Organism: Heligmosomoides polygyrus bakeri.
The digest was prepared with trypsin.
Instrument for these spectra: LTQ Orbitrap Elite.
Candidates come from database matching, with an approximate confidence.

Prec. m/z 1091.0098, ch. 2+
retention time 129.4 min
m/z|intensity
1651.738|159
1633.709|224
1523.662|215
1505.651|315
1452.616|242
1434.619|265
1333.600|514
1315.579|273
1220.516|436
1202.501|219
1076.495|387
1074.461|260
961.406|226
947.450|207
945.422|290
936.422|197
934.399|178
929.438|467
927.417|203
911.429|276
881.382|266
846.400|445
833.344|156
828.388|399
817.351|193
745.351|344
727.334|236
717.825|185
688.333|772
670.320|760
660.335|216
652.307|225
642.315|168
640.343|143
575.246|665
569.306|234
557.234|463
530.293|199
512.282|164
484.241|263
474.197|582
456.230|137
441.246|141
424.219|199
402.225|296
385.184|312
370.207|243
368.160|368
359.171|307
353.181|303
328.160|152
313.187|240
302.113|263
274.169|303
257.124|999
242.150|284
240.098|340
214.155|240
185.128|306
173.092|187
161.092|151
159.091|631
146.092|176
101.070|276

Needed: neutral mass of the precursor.
It is 2180.005 Da, since (m/z − 1.00728) × 2 gives that value.

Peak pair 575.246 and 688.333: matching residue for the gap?
The two peaks differ by 113.087; this matches leucine or isoleucine (L/I), residue mass 113.084.

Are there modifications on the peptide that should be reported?
No.

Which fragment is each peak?
y2	161.09
y5	530.29
b2	173.09
b3	359.17
b4	474.20
b5	575.25
b6	688.33
b7	745.35
b8	846.40
b9	947.45
b13	1452.62
b14	1523.66
b5-H2O	557.23
b6-H2O	670.32
b7-H2O	727.33
b8-H2O	828.39
b9-H2O	929.44
b10-H2O	1076.50
b13-H2O	1434.62
b14-H2O	1505.65
b15-H2O	1633.71
a6	660.34
internal LA	185.13
internal QL-CO	214.16
internal QL	242.15
internal QQ	257.12
internal WD	302.11
internal QLA	313.19
internal AQQ	328.16
internal QQL	370.21
internal QQQ	385.18
internal QQLA	441.25
imm Q	101.07
imm W	159.09

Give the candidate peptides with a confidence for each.
TAWDTLGTTFNDEAQQQLAA
Estimated probability: 0.99

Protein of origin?
GLOBIN domain-containing protein (HPBE_LOCUS26522, A0A183GV03), residues 151 to 170; the same sequence is also encoded elsewhere (other genes: 1).

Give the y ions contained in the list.
y2 and y5.

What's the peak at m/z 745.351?
m/z 745.351: b7, the first 7 residues (TAWDTLG), charge 1+.